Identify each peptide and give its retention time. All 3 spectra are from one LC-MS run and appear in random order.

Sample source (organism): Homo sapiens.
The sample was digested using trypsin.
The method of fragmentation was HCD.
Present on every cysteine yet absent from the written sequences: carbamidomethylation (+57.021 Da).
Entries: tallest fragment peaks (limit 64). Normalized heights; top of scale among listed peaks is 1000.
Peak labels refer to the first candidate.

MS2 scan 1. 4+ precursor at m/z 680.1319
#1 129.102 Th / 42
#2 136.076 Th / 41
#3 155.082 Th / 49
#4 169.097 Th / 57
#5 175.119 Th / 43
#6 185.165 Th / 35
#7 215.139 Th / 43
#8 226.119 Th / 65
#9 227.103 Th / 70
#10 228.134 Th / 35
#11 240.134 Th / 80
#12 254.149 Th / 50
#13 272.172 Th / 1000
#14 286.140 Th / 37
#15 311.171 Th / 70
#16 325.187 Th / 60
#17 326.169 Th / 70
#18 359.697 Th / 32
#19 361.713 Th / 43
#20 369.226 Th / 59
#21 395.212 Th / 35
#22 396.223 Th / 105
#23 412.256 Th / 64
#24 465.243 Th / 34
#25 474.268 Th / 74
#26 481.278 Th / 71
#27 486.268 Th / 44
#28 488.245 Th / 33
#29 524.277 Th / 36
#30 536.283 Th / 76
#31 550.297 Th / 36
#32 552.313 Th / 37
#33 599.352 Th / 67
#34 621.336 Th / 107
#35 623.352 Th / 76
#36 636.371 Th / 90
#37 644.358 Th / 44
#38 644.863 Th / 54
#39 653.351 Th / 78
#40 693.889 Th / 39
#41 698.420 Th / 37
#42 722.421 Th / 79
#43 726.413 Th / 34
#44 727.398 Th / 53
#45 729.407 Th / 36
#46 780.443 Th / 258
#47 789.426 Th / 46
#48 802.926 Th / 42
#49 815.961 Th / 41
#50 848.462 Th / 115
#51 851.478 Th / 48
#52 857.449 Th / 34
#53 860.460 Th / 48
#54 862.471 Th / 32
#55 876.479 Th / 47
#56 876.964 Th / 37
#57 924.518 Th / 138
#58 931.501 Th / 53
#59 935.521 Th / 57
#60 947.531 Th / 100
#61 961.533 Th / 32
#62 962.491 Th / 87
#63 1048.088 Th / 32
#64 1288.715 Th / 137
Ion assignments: 175.119 (y1 +R) | 272.172 (y2 +P) | 486.268 (y4 +VD) | 599.352 (y5 +L) | 698.420 (y6 +V) | 924.518 (y8 +PE) | 780.443 (y14++) | 815.961 (y15++ +A) | 851.478 (y16++ +A) | 935.521 (y18++ +PA) | 1048.088 (y21++ +PGA) | 228.134 (b3 +AGV) | 325.187 (b4 +P) | 481.278 (b6 +GV) | 552.313 (b7 +A) | 623.352 (b8 +A) | 848.462 (b11 +PGA) | 155.082 (int. PG) | 169.097 (int. AP) | 226.119 (int. APG) | 227.103 (int. PE) | 240.134 (int. AAP) | 254.149 (int. GVP) | 311.171 (int. GVPG) | 326.169 (int. PEV) | 396.223 (int. PGVAA) | 465.243 (int. PGAPAA) | 636.371 (int. PPAKEI) | 653.351 (int. PEVLVD)
Putative peptide: AGVPGVAAPGAPAAAPPAKEIPEVLVDPR
Chance of being right: 0.99
Recorded at 46.9 min

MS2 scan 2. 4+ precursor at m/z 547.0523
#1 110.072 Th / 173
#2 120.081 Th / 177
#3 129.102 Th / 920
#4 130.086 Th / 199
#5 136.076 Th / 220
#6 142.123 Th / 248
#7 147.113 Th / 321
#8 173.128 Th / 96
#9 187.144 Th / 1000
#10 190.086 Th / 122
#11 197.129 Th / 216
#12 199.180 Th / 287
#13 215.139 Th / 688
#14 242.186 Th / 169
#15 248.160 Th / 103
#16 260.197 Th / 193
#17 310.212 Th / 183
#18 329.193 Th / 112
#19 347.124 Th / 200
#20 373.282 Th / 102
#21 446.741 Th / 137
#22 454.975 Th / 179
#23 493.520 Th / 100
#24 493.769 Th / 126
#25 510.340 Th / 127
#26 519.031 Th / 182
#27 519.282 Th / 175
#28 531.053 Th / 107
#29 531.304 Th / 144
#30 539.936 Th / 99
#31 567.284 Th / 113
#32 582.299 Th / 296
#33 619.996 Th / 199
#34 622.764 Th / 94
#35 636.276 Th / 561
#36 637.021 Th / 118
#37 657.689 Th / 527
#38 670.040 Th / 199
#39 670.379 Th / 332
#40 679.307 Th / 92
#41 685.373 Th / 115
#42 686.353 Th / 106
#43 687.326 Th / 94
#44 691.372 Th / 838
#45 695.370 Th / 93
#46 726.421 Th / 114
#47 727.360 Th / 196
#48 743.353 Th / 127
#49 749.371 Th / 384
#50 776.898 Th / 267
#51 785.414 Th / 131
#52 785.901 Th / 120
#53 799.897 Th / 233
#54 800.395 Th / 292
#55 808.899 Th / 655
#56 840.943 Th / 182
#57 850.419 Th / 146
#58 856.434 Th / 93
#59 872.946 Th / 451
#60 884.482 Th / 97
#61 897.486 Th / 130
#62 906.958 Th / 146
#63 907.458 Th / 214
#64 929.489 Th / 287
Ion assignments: 147.113 (y1 +K) | 260.197 (y2 +L) | 373.282 (y3 +L) | 187.144 (y3++) | 510.340 (y4 +H) | 726.421 (y6 +SE) | 727.360 (y11++) | 808.899 (y12++ +Y) | 872.946 (y13++ +K) | 582.299 (y13+++) | 929.489 (y14++ +L) | 619.996 (y14+++) | 657.689 (y15+++ +L) | 493.520 (y15++++) | 691.372 (y16+++ +T) | 215.139 (b2 +IT) | 906.958 (b14++) | 129.102 (y1-H2O) | 130.086 (y1-NH3) | 242.186 (y2-H2O) | 695.370 (y11-CH4SO++) | 776.898 (y12-CH4SO++) | 799.897 (y12-H2O++) | 840.943 (y13-CH4SO++) | 897.486 (y14-CH4SO++) | 197.129 (b2-H2O) | 310.212 (b3-H2O) | 531.053 (parent-CH4SO++++) | 110.072 (immonium H) | 120.081 (immonium F) | 136.076 (immonium Y) | 493.769 (y15++++ iso1) | 531.304 (parent-CH4SO++++ iso1) | 800.395 (y12-H2O++ iso1) | 907.458 (b14++ iso1)
Putative peptide: ITLLKYFRNYM(+15.99)SEHLLK
Chance of being right: 0.99
Recorded at 48.2 min

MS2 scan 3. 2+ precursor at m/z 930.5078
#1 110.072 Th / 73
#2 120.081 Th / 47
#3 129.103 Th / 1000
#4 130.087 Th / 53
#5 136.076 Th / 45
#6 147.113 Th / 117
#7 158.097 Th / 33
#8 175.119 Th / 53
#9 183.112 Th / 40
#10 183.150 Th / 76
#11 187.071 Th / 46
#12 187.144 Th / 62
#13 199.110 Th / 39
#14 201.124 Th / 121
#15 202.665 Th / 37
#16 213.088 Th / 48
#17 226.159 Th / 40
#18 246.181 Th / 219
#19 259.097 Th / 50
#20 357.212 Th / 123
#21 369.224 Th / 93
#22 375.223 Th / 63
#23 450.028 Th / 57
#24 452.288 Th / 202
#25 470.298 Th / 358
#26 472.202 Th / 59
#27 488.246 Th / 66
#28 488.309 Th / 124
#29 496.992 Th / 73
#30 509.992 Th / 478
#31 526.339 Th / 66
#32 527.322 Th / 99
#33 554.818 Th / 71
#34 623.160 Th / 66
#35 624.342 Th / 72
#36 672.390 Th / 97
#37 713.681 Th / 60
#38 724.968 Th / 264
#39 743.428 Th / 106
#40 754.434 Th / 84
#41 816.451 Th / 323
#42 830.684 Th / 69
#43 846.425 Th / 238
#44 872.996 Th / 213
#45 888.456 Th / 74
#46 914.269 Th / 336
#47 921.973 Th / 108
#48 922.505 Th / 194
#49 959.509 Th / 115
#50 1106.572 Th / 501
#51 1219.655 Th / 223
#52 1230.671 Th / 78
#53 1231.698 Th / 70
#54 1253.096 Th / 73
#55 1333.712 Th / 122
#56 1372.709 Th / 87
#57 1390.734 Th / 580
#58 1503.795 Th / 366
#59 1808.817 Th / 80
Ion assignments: 147.113 (y1 +K) | 246.181 (y2 +V) | 375.223 (y3 +E) | 488.309 (y4 +L) | 846.425 (y7 +NED) | 959.509 (y8 +L) | 1106.572 (y9 +F) | 1219.655 (y10 +L) | 1333.712 (y11 +N) | 1390.734 (y12 +G) | 1503.795 (y13 +L) | 816.451 (y14++ +K) | 872.996 (y15++ +L) | 357.212 (b3 +DLK) | 470.298 (b4 +L) | 527.322 (b5 +G) | 754.434 (b7 +NL) | 1372.709 (b12) | 129.103 (y1-H2O) | 130.087 (y1-NH3) | 452.288 (b4-H2O) | 624.342 (b6-NH3) | 201.124 (a2) | 472.202 (int. LNED) | 120.081 (immonium F)
Putative peptide: DLKLGNLFLNEDLEVK
Chance of being right: 0.99
Recorded at 54.6 min